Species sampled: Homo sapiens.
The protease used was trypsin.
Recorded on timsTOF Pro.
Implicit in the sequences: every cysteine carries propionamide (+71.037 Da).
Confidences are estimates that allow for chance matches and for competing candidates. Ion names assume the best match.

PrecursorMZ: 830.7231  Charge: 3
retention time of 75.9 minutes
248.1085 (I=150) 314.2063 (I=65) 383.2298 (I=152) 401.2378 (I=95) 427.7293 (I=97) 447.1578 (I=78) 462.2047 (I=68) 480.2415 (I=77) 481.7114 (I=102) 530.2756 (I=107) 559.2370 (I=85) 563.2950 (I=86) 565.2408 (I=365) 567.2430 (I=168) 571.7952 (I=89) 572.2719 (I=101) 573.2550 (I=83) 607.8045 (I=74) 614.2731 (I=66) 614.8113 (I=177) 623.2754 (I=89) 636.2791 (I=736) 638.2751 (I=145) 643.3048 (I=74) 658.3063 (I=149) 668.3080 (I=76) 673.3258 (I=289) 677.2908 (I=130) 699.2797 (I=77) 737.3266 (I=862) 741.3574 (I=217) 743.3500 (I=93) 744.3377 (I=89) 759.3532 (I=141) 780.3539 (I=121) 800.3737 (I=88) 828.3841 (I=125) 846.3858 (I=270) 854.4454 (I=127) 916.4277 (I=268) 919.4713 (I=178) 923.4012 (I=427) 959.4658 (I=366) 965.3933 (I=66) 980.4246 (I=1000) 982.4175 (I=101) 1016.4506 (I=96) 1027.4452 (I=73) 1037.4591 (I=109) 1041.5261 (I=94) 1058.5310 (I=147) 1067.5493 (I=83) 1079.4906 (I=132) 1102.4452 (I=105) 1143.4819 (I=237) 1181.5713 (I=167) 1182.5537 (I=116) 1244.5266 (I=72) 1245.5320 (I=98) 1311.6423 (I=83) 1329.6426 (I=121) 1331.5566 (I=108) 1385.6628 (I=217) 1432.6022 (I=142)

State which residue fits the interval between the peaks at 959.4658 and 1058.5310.
Delta = 99.0652; match: valine (V) (residue mass 99.0684).

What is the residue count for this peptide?
The peptide has 21 residues.

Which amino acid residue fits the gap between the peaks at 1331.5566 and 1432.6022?
They sit 101.0456 apart, and that matches threonine (T) (residue mass 101.0477).

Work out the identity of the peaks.
314.21	b3
383.23	b4-H2O
401.24	b4
462.20	y7++
481.71	y8-H2O++
559.24	internal PCCI
565.24	y4
636.28	y5
658.31	internal PCCIV
673.33	y6-CH4SO
737.33	y6
759.35	internal PCCIVT
828.38	b7-H2O
846.39	b7
916.43	y8-CH4SO
923.40	y7
959.47	b8
980.42	y8
1058.53	b9
1079.49	y9-CH4SO
1143.48	y9
1244.53	y10
1245.53	y10 13C
1329.64	b12-H2O
1331.56	y11
1432.60	y12

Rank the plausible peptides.
LVTSPCCIVTSTYGWTANM(+15.99)ER (99%)